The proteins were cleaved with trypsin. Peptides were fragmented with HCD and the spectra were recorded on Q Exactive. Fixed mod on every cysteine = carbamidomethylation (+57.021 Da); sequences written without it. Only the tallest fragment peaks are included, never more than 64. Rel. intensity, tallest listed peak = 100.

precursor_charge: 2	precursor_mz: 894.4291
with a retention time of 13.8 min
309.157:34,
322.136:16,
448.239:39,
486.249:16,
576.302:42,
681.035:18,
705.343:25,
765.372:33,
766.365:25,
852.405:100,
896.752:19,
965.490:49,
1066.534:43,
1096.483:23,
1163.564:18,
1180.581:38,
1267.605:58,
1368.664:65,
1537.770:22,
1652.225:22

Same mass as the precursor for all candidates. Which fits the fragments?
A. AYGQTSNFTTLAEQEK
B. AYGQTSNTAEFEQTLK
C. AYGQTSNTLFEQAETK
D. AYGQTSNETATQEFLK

Answer: C (AYGQTSNTLFEQAETK).

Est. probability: 0.99
Fragment ions:
ion	m/z
y4	448.239
y5 +Q	576.302
y6 +E	705.343
y7 +F	852.405
y8 +L	965.490
y9 +T	1066.534
y10 +N	1180.581
y11 +S	1267.605
y12 +T	1368.664
y10-NH3	1163.564